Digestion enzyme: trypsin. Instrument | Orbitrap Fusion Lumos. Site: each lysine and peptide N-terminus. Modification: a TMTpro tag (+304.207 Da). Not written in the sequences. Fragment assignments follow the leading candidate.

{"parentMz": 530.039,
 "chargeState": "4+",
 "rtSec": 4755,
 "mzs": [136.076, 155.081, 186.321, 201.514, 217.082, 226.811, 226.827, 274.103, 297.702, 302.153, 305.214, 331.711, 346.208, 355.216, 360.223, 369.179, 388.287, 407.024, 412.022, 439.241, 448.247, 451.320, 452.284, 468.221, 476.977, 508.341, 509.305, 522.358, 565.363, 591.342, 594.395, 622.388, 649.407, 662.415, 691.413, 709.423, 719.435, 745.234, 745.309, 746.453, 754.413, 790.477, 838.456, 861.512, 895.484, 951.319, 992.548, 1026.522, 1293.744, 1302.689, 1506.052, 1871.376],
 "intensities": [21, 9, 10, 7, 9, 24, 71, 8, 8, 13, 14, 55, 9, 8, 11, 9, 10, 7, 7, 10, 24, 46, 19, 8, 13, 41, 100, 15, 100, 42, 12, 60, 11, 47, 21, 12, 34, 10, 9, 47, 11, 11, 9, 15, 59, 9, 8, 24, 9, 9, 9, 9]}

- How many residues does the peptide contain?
  Residue count: 16.

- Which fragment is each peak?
  int(GP) at 155.081; int(SE) at 217.082; int(SEG) at 274.103; int(VMA) at 302.153; tag ion at 305.214; y4++ at 331.711; y5++ at 360.223; y1+ at 451.320; b1+ at 452.284; y2+ at 508.341; b2+ at 509.305; y3+ at 565.363; a3+ at 594.395; b3+ at 622.388; y4+ at 662.415; b4-H2O+ at 691.413; b4+ at 709.423; y5+ at 719.435; y6+ at 790.477; b5+ at 838.456; y7+ at 861.512; b6+ at 895.484; y8+ at 992.548; b7+ at 1026.522

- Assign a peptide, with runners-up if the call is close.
    FGISEGMVMAAGPGGK (prob. 99%)

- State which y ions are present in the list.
  y1, y2, y3, y4, y5, y6, y7 and y8.

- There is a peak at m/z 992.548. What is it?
  The peak at m/z 992.548 comes from y8+, that is, the last 8 residues (MAAGPGGK), charge 1+.

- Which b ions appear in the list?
  b1, b2, b3, b4, b5, b6 and b7.

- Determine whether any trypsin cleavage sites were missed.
  The peptide contains none.